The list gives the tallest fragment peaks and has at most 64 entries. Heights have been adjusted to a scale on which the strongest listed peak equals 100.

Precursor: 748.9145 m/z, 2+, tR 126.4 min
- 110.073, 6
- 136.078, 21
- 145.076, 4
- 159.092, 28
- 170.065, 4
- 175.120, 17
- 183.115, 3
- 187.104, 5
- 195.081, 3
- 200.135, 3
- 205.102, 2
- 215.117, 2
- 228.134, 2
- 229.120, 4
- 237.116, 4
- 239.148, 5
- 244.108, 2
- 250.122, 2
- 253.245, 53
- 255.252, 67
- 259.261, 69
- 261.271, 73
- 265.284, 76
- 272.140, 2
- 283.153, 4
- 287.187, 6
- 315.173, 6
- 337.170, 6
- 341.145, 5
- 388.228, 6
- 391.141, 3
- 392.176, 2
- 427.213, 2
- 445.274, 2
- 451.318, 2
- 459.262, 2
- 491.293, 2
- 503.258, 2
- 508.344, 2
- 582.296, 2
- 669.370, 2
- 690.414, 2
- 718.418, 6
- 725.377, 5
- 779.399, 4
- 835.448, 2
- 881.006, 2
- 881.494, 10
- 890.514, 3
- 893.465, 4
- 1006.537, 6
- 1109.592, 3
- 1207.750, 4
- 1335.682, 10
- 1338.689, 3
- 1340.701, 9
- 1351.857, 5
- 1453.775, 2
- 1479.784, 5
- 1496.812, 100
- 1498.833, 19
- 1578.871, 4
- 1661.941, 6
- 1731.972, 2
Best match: [TMTpro]-WINYLDVNR
Probability: 0.99
Elemental formula: C63[13C]7H106N16[15N]2O18
Precursor mass error: +2.4 ppm
Bonds covered: 7 of 8
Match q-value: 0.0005
Measured neutral mass: 1495.814 Da
Marked peaks:
- 110.073, 6 <none>
- 136.078, 21 <Y immonium>
- 145.076, 4 <none>
- 159.092, 28 <W immonium>
- 170.065, 4 <none>
- 175.120, 17 <y1>
- 183.115, 3 <none>
- 187.104, 5 <none>
- 195.081, 3 <none>
- 200.135, 3 <none>
- 205.102, 2 <none>
- 215.117, 2 <none>
- 228.134, 2 <none>
- 229.120, 4 <none>
- 237.116, 4 <none>
- 239.148, 5 <none>
- 244.108, 2 <none>
- 250.122, 2 <none>
- 253.245, 53 <none>
- 255.252, 67 <none>
- 259.261, 69 <none>
- 261.271, 73 <none>
- 265.284, 76 <none>
- 272.140, 2 <y2-17>
- 283.153, 4 <none>
- 287.187, 6 <none>
- 315.173, 6 <none>
- 337.170, 6 <none>
- 341.145, 5 <none>
- 388.228, 6 <y3>
- 391.141, 3 <none>
- 392.176, 2 <none>
- 427.213, 2 <none>
- 445.274, 2 <none>
- 451.318, 2 <none>
- 459.262, 2 <none>
- 491.293, 2 <b1>
- 503.258, 2 <y4>
- 508.344, 2 <none>
- 582.296, 2 <none>
- 669.370, 2 <none>
- 690.414, 2 <a3>
- 718.418, 6 <b3>
- 725.377, 5 <none>
- 779.399, 4 <y6>
- 835.448, 2 <none>
- 881.006, 2 <none>
- 881.494, 10 <b4>
- 890.514, 3 <none>
- 893.465, 4 <y7>
- 1006.537, 6 <y8>
- 1109.592, 3 <b6>
- 1207.750, 4 <none>
- 1335.682, 10 <none>
- 1338.689, 3 <none>
- 1340.701, 9 <none>
- 1351.857, 5 <none>
- 1453.775, 2 <none>
- 1479.784, 5 <none>
- 1496.812, 100 <precursor>
- 1498.833, 19 <none>
- 1578.871, 4 <none>
- 1661.941, 6 <none>
- 1731.972, 2 <none>

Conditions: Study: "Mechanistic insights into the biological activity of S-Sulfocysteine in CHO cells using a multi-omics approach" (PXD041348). Source organism: Cricetulus griseus. Conditions of this sample: run type: fraction series; strain: CHO-K1 GS; material: cells; extract: tryptic peptides, high pH reversed-phase fraction; fraction: fraction 4. Proteins were cut into peptides with trypsin. The measurements were made on timsTOF Pro.